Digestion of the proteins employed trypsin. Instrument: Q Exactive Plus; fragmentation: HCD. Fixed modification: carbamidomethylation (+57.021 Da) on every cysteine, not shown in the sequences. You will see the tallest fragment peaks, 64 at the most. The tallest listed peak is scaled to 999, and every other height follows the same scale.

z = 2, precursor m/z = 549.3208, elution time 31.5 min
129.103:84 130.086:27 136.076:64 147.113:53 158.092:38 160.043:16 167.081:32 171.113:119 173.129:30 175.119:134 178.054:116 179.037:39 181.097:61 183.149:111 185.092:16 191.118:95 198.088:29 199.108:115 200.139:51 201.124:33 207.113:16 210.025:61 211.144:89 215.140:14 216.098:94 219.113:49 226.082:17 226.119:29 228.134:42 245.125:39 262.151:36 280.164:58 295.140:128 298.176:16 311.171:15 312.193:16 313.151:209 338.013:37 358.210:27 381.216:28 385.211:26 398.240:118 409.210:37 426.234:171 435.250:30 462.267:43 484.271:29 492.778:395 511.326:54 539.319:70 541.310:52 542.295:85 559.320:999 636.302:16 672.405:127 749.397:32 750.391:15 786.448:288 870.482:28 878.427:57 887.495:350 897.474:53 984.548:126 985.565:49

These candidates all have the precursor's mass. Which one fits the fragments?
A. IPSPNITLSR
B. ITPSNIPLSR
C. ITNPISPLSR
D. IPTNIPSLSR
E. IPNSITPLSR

Option D. In terms of matched b and y ions, the counts are 7 for A, 7 for B, 10 for C, 14 for D and 6 for E.

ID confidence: high, 99%
Assignments: y1 = 175.12 | y2 = 262.15 | y4 = 462.27 | y5 = 559.32 | y5²⁺ = 280.16 | y6 = 672.41 | y7 = 786.45 | y8 = 887.50 | y9 = 984.55 | y9²⁺ = 492.78 | b2 = 211.14 | b3 = 312.19 | b4 = 426.23 | b5 = 539.32 | y1-NH3 = 158.09 | y2-NH3 = 245.13 | y3-NH3 = 358.21 | y5-H2O = 541.31 | y5-NH3 = 542.30 | y7-NH3²⁺ = 385.21 | y8-H2O²⁺ = 435.25 | b4-NH3 = 409.21 | a2 = 183.15 | a4 = 398.24 | a5 = 511.33 | internal PS-H2O = 167.08 | internal PT-CO = 171.11 | internal SL-CO = 173.13 | internal PT-H2O = 181.10 | internal PS = 185.09 | internal TN-H2O = 198.09 | internal PT = 199.11 | internal NI-CO = 200.14 | internal SL = 201.12 | internal TN = 216.10 | internal NI = 228.13 | internal PTN-H2O = 295.14 | internal IPS = 298.18 | internal PTN = 313.15